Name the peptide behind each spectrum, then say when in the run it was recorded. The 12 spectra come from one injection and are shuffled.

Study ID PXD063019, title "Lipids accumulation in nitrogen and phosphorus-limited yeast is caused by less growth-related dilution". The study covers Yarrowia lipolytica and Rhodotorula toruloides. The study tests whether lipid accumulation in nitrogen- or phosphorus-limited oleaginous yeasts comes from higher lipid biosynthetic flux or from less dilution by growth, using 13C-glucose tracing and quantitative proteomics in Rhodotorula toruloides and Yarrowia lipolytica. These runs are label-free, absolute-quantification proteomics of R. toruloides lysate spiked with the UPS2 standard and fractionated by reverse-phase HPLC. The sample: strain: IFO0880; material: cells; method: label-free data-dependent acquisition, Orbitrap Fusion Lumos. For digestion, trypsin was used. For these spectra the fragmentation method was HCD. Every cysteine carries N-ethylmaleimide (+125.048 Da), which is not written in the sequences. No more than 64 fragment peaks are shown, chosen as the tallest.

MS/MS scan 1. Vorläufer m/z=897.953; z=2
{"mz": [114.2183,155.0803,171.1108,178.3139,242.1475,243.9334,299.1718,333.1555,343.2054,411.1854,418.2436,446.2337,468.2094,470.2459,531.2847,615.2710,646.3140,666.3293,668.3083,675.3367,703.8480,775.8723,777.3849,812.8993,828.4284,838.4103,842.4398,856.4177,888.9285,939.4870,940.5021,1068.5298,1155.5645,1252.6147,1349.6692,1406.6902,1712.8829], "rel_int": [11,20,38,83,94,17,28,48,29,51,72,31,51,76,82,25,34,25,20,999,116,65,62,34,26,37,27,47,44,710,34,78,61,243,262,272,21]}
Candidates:
1. GIAFGPPSEPPVDTSPAR (almost certain, 99%)
Assignments:
ion	m/z
y3	343.2054
y5	531.2847
y6	646.3140
y8	842.4398
y9	939.4870
y9^2+	470.2459
y10	1068.5298
y11	1155.5645
y12	1252.6147
y13	1349.6692
y13^2+	675.3367
y14	1406.6902
y14^2+	703.8480
y15^2+	777.3849
y16^2+	812.8993
b2	171.1108
b3	242.1475
b5	446.2337
b9	856.4177
y13-H2O^2+	666.3293
b9-H2O	838.4103
a5	418.2436
a9	828.4284
internal GP	155.0803
internal PPSE	411.1854
RT (min): 61.0

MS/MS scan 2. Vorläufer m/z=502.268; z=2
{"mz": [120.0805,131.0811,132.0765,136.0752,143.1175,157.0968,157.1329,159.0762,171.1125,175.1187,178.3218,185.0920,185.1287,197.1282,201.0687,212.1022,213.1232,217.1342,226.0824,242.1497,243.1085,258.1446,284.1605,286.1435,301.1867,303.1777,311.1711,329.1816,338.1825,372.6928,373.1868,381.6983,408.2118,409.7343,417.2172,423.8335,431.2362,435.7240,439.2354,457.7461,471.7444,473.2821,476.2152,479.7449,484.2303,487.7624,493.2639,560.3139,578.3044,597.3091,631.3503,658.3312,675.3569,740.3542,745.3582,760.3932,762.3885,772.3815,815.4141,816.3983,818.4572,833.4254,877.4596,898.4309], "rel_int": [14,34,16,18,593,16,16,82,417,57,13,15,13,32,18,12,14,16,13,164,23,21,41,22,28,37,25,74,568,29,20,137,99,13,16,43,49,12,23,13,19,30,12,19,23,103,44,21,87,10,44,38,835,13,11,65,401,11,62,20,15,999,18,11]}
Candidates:
1. AVASPFQQR (almost certain, 99%)
Assignments:
ion	m/z
y1	175.1187
y2	303.1777
y3	431.2362
y4	578.3044
y5	675.3569
y5^2+	338.1825
y6	762.3885
y6^2+	381.6983
y7	833.4254
y7^2+	417.2172
b2	171.1125
b3	242.1497
b4	329.1816
y5-NH3	658.3312
y6-NH3	745.3582
y6-H2O^2+	372.6928
y6-NH3^2+	373.1868
y7-H2O	815.4141
y7-NH3	816.3983
y7-H2O^2+	408.2118
y8-H2O^2+	457.7461
b4-H2O	311.1711
a2	143.1175
a4	301.1867
parent-H2O^2+	493.2639
internal AS-CO	131.0811
internal SP-CO	157.0968
internal AS	159.0762
internal SP	185.0920
internal VAS	258.1446
F immonium	120.0805
RT (min): 35.1

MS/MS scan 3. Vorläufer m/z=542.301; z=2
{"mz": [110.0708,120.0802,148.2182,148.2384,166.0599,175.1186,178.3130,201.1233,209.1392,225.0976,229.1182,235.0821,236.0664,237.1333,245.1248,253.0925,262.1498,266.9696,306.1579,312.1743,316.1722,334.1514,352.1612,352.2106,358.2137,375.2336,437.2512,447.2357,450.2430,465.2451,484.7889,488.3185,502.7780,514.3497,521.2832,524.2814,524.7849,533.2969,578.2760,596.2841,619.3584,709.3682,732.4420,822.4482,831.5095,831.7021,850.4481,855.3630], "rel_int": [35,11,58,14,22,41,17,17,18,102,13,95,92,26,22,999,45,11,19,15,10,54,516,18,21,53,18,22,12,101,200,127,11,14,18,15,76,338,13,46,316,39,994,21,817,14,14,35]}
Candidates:
1. DHVLMLLSR (almost certain, 99%)
Assignments:
ion	m/z
y1	175.1186
y2	262.1498
y3	375.2336
y4	488.3185
y5	619.3584
y6	732.4420
y7	831.5095
y8^2+	484.7889
b2	253.0925
b3	352.1612
b4	465.2451
b5	596.2841
b6	709.3682
b7	822.4482
y2-NH3	245.1248
b2-H2O	235.0821
b3-H2O	334.1514
b4-H2O	447.2357
b5-H2O	578.2760
a2	225.0976
a4	437.2512
parent-H2O^2+	533.2969
internal LS	201.1233
internal HV-CO	209.1392
internal HV	237.1333
internal LML	358.2137
H immonium	110.0708
RT (min): 59.2

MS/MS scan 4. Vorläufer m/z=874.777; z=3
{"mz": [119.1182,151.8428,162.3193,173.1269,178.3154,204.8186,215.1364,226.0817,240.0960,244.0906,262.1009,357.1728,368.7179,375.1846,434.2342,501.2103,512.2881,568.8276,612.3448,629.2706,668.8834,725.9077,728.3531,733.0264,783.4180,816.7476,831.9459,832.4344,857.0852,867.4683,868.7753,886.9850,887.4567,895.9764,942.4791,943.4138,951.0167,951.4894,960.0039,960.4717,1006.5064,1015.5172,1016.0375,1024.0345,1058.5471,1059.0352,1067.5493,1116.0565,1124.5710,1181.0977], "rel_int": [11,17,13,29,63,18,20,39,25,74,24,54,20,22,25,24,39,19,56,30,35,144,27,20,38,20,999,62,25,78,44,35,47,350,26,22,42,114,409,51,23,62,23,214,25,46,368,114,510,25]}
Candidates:
1. SSSINSQQQPDNLSLRPPGSVSPAR (almost certain, 99%)
Assignments:
ion	m/z
y9	867.4683
y9^2+	434.2342
y10^2+	512.2881
y11^2+	568.8276
y12^2+	612.3448
y13^2+	668.8834
y14^2+	725.9077
y15^2+	783.4180
y16^2+	831.9459
y17^2+	895.9764
y18^2+	960.0039
y19^2+	1024.0345
y20^2+	1067.5493
y21^2+	1124.5710
y22^2+	1181.0977
b3	262.1009
b4	375.1846
y17-NH3^2+	887.4567
y18-NH3^2+	951.4894
y19-NH3^2+	1015.5172
y20-H2O^2+	1058.5471
y20-NH3^2+	1059.0352
y21-NH3^2+	1116.0565
b3-H2O	244.0906
b4-H2O	357.1728
b9-NH3	943.4138
parent-H2O^3+	868.7753
RT (min): 49.0

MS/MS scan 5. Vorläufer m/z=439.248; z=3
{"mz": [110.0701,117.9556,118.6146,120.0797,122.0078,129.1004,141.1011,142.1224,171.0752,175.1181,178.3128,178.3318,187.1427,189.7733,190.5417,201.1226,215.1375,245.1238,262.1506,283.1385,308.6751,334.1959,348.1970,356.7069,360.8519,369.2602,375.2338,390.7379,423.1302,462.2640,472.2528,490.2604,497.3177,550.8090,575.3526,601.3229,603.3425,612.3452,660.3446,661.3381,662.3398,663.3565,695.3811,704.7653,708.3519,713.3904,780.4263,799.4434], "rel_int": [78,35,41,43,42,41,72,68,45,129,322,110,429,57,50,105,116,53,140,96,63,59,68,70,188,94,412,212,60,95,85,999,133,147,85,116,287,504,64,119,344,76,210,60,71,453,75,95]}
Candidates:
1. RLVAGDTLDLSR (almost certain, 99%)
Assignments:
ion	m/z
y1	175.1181
y2	262.1506
y3	375.2338
y4	490.2604
y5	603.3425
b3	369.2602
b5	497.3177
b6	612.3452
b7	713.3904
y2-NH3	245.1238
y4-H2O	472.2528
b7-H2O	695.3811
b7-H2O^2+	348.1970
internal TL-CO	187.1427
internal LS	201.1226
internal TL	215.1375
RT (min): 46.5

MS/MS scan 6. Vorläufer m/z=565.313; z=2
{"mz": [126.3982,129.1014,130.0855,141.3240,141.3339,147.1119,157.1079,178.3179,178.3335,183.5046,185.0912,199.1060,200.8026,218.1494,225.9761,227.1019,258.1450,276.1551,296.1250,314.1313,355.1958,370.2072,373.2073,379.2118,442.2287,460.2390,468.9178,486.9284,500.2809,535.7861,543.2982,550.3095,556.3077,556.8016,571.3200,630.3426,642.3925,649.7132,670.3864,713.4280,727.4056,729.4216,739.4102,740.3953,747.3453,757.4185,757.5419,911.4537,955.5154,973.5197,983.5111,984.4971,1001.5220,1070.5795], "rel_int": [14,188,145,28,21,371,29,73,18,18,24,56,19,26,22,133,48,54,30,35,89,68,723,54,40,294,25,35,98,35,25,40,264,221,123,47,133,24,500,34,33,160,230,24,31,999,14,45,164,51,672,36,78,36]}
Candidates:
1. RITEAVSPEK (almost certain, 99%)
Assignments:
ion	m/z
y1	147.1119
y2	276.1551
y3	373.2073
y4	460.2390
y6	630.3426
y9	973.5197
b4	500.2809
b5	571.3200
b6	670.3864
b7	757.4185
b7^2+	379.2118
b9	983.5111
y1-H2O	129.1014
y1-NH3	130.0855
y2-H2O	258.1450
y3-H2O	355.1958
y4-H2O	442.2287
y9-H2O	955.5154
b7-H2O	739.4102
b7-NH3	740.3953
b7-H2O^2+	370.2072
a6	642.3925
a7	729.4216
parent-H2O^2+	556.3077
parent-NH3^2+	556.8016
internal SP	185.0912
internal PE-CO	199.1060
internal PE	227.1019
internal SPE-H2O	296.1250
internal SPE	314.1313
RT (min): 20.5

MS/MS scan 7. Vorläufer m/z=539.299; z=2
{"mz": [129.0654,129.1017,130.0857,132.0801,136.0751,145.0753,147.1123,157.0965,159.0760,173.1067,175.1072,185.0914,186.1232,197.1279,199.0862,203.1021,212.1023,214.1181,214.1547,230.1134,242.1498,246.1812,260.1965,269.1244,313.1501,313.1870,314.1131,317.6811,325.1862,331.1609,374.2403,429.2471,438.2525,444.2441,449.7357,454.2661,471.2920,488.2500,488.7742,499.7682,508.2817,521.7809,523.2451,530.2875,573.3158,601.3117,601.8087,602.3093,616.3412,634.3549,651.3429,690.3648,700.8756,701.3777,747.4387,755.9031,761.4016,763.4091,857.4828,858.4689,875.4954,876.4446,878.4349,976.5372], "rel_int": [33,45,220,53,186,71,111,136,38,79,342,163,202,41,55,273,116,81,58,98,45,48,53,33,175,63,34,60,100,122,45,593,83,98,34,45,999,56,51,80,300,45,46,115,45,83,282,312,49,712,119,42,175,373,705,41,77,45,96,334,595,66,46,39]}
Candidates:
1. TTQLYPNIK (almost certain, 99%)
Assignments:
ion	m/z
y1	147.1123
y2	260.1965
y3	374.2403
y4	471.2920
y5	634.3549
y5^2+	317.6811
y6	747.4387
y7	875.4954
y7^2+	438.2525
y8	976.5372
y8^2+	488.7742
b2	203.1021
b3	331.1609
b4	444.2441
y1-H2O	129.1017
y1-NH3	130.0857
y4-NH3	454.2661
y7-NH3	858.4689
b2-H2O	185.0914
b3-H2O	313.1501
a2	175.1072
internal PN	212.1023
internal QL-CO	214.1547
internal TQ	230.1134
internal QL	242.1498
internal PNI	325.1862
internal LYPN	488.2500
Y immonium	136.0751
RT (min): 43.4

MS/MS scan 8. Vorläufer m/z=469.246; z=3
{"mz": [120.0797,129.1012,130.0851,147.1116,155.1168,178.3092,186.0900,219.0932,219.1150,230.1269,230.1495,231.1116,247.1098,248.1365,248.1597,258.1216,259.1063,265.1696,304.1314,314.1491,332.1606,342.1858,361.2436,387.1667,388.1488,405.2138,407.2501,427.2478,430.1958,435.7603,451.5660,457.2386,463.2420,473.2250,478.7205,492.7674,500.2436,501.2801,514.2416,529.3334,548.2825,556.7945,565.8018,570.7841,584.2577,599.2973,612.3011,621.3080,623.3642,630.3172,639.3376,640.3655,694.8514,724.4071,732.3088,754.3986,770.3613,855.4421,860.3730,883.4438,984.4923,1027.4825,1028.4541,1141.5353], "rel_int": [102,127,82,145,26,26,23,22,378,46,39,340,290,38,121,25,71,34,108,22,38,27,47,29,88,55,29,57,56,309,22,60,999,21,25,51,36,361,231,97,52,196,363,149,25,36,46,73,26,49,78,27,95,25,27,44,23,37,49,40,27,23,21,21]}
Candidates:
1. QFEMGRQPALTK (almost certain, 99%)
Assignments:
ion	m/z
y1	147.1116
y2	248.1597
y3	361.2436
y5	529.3334
y5^2+	265.1696
y7^2+	407.2501
y8^2+	435.7603
y9^2+	501.2801
y10^2+	565.8018
y11^2+	639.3376
b11^2+	630.3172
y1-H2O	129.1012
y1-NH3	130.0851
y2-H2O	230.1495
y6-NH3	640.3655
y8-NH3^2+	427.2478
y9-NH3^2+	492.7674
y10-H2O^2+	556.7945
b2-H2O	258.1216
b2-NH3	259.1063
b3-H2O	387.1667
b3-NH3	388.1488
b6-NH3	732.3088
b7-NH3	860.3730
b7-H2O^2+	430.1958
b8-H2O^2+	478.7205
b9-H2O	1027.4825
b9-NH3	1028.4541
b9-H2O^2+	514.2416
b10-NH3	1141.5353
b10-H2O^2+	570.7841
b11-H2O^2+	621.3080
a2	248.1365
parent-H2O^3+	463.2420
internal GRQ	342.1858
internal MGRQ	473.2250
F immonium	120.0797
RT (min): 38.4

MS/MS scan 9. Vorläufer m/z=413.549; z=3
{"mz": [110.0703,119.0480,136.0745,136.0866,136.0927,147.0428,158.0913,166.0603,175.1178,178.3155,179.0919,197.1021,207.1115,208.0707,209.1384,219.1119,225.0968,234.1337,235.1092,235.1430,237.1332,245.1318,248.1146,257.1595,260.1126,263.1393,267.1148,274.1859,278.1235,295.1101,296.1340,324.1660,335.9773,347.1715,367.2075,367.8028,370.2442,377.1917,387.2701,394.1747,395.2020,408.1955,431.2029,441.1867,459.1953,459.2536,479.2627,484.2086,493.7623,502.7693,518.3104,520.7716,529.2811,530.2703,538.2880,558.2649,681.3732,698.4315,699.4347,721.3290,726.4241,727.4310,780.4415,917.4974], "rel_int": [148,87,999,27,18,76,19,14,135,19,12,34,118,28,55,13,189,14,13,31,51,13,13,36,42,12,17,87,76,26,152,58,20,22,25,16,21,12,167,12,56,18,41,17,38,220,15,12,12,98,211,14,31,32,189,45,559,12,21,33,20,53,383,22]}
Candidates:
1. YASHVYMLVR (almost certain, 99%)
Assignments:
ion	m/z
y1	175.1178
y2	274.1859
y3	387.2701
y4	518.3104
y5	681.3732
y6	780.4415
y7	917.4974
y7^2+	459.2536
y8^2+	502.7693
y9^2+	538.2880
b2	235.1092
b4	459.1953
b5	558.2649
b6	721.3290
y1-NH3	158.0913
y2-NH3	257.1595
y3-NH3	370.2442
y8-H2O^2+	493.7623
y9-H2O^2+	529.2811
b4-H2O	441.1867
a2	207.1115
a4	431.2029
a5	530.2703
internal SH-CO	197.1021
internal HV-CO	209.1384
internal SH	225.0968
internal VY-CO	235.1430
internal HV	237.1332
internal ML	245.1318
internal VY	263.1393
internal YM-CO	267.1148
internal ASH-H2O	278.1235
internal YM	295.1101
internal ASH	296.1340
internal SHV	324.1660
internal ASHV	395.2020
internal YML	408.1955
H immonium	110.0703
Y immonium	136.0745
RT (min): 44.2

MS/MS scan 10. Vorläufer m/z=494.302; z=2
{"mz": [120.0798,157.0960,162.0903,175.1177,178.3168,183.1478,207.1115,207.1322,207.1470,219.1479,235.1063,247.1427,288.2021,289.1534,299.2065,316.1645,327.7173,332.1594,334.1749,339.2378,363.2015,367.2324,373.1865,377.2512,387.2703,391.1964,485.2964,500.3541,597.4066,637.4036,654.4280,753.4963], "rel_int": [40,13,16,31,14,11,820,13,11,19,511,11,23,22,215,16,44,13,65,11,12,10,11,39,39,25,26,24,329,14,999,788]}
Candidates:
1. SFVGPIVLR (almost certain, 99%)
Assignments:
ion	m/z
y1	175.1177
y2	288.2021
y3	387.2703
y4	500.3541
y5	597.4066
y5^2+	299.2065
y6	654.4280
y6^2+	327.7173
y7	753.4963
y7^2+	377.2512
b2	235.1063
b3	334.1749
b4	391.1964
y6-NH3	637.4036
b3-H2O	316.1645
b4-H2O	373.1865
a2	207.1115
a4	363.2015
parent-H2O^2+	485.2964
internal VG	157.0960
internal FV-CO	219.1479
internal FV	247.1427
internal VGPI	367.2324
F immonium	120.0798
RT (min): 66.5

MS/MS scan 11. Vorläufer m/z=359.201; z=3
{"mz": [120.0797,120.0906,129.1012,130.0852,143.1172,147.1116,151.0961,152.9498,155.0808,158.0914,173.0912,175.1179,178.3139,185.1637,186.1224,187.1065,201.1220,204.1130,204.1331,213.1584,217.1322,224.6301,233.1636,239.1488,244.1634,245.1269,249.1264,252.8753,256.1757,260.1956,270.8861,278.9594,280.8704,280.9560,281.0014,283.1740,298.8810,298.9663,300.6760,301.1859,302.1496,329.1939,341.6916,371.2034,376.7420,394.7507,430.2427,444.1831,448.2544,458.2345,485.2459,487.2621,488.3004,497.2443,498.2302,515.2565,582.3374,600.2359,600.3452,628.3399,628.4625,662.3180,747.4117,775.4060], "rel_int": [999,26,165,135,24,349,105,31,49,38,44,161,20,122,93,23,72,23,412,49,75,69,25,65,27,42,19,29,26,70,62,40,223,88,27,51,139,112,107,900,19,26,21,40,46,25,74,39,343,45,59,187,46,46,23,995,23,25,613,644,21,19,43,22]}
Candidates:
1. VRDSGIFPGK (almost certain, 99%)
Assignments:
ion	m/z
y1	147.1116
y2	204.1331
y3	301.1859
y3^2+	151.0961
y4	448.2544
y4^2+	224.6301
b2	256.1757
b3	371.2034
b4	458.2345
b5	515.2565
b6	628.3399
b7	775.4060
y1-H2O	129.1012
y1-NH3	130.0852
y2-H2O	186.1224
y2-NH3	187.1065
y3-H2O	283.1740
y4-H2O	430.2427
b2-NH3	239.1488
b2-NH3^2+	120.0797
b5-H2O	497.2443
b5-NH3	498.2302
b5-H2O^2+	249.1264
a5	487.2621
a6	600.3452
a7	747.4117
internal PG	155.0808
internal FP-CO	217.1322
internal FP	245.1269
internal FPG	302.1496
RT (min): 33.0

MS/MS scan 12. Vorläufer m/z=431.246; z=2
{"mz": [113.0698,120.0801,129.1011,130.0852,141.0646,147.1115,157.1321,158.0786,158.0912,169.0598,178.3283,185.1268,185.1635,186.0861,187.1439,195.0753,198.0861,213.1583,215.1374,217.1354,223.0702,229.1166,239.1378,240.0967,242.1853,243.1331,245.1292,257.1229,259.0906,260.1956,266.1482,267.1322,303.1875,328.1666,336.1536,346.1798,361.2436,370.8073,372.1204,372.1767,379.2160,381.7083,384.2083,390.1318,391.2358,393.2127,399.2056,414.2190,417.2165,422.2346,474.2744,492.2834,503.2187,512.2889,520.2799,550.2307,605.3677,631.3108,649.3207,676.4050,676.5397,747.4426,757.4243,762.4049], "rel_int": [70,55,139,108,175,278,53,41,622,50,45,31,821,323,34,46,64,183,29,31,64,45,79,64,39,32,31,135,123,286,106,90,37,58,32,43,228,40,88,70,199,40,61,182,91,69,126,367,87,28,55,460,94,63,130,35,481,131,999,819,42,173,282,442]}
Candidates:
1. NAAIMTLK (almost certain, 99%)
Assignments:
ion	m/z
y1	147.1115
y2	260.1956
y3	361.2436
y4	492.2834
y5	605.3677
y5^2+	303.1875
y6	676.4050
y7	747.4426
b2	186.0861
b3	257.1229
y1-H2O	129.1011
y1-NH3	130.0852
y2-H2O	242.1853
y4-H2O	474.2744
b2-NH3	169.0598
b3-NH3	240.0967
a2	158.0912
parent-H2O^2+	422.2346
internal AI-CO	157.1321
internal AI	185.1268
internal TL-CO	187.1439
internal TL	215.1374
internal IM-CO	217.1354
internal IM	245.1292
internal IMT-H2O	328.1666
internal IMT	346.1798
internal AIMT	417.2165
RT (min): 41.9